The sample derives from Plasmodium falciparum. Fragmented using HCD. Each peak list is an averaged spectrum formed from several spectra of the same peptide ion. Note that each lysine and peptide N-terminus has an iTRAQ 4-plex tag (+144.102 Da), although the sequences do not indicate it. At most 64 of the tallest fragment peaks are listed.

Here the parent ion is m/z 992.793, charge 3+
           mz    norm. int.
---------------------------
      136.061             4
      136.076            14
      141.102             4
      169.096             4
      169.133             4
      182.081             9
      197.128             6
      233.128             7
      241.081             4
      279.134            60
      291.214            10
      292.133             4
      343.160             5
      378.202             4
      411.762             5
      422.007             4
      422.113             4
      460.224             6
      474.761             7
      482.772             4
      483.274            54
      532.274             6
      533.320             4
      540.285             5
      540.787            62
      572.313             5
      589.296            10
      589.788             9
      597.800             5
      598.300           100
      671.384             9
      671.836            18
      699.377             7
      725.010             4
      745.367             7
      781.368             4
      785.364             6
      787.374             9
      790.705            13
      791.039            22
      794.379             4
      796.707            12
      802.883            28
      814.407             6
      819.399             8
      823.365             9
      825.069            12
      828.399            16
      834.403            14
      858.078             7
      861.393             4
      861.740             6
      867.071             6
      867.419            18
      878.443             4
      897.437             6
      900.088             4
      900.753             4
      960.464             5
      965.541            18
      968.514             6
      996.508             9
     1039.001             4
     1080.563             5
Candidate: RKNYDDDFFDLSDRDQS[Phospho]IVPY 75%; or RKNYDDDFFDLS[Phospho]DRDQSIVPY 20%
Assignments (best match): {"182.081": "y1", "279.134": "y2", "378.202": "y3", "965.541": "b5", "483.274": "b5(2+)", "1080.563": "b6", "540.787": "b6(2+)", "598.300": "b7(2+)", "671.836": "b8(2+)", "745.367": "b9(2+)", "802.883": "b10(2+)", "474.761": "b5-17(2+)", "532.274": "b6-17(2+)", "589.296": "b7-18(2+)", "589.788": "b7-17(2+)", "169.133": "int(VP-28)", "197.128": "int(VP)", "136.076": "Imm-Y"}